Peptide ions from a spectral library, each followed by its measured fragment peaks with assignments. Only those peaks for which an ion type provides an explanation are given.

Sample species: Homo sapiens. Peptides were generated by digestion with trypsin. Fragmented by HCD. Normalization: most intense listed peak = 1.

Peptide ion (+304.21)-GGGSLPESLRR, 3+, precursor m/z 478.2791
moz:112.087, intensity:0.21, assignment:imm R-NH3
moz:158.092, intensity:0.08, assignment:y1-NH3
moz:175.119, intensity:0.89, assignment:y1
moz:199.108, intensity:0.12, assignment:internal-PE-CO
moz:227.102, intensity:0.08, assignment:internal-PE
moz:266.171, intensity:0.28, assignment:y4^2+
moz:305.216, intensity:0.10, assignment:whole tag
moz:314.134, intensity:0.05, assignment:internal-PES
moz:362.238, intensity:0.06, assignment:b1
moz:370.706, intensity:0.18, assignment:y6-NH3^2+
moz:379.219, intensity:0.48, assignment:y6^2+
moz:419.260, intensity:0.05, assignment:b2
moz:476.280, intensity:0.28, assignment:b3
moz:514.308, intensity:0.23, assignment:y4-NH3
moz:531.336, intensity:0.16, assignment:y4
moz:535.317, intensity:0.28, assignment:a4
moz:545.302, intensity:0.20, assignment:b4-H2O
moz:563.312, intensity:1.00, assignment:b4
moz:583.318, intensity:0.21, assignment:internal-PESLR
moz:643.350, intensity:0.21, assignment:y5-NH3
moz:648.400, intensity:0.15, assignment:a5
moz:660.377, intensity:0.09, assignment:y5
moz:676.396, intensity:0.25, assignment:b5
moz:739.419, intensity:0.06, assignment:y6-H2O
moz:740.403, intensity:0.82, assignment:y6-NH3
moz:757.429, intensity:0.48, assignment:y6
moz:853.491, intensity:0.07, assignment:y7-NH3
moz:997.545, intensity:0.05, assignment:y9-NH3
moz:1054.556, intensity:0.08, assignment:y10-NH3
Est. probability: 99%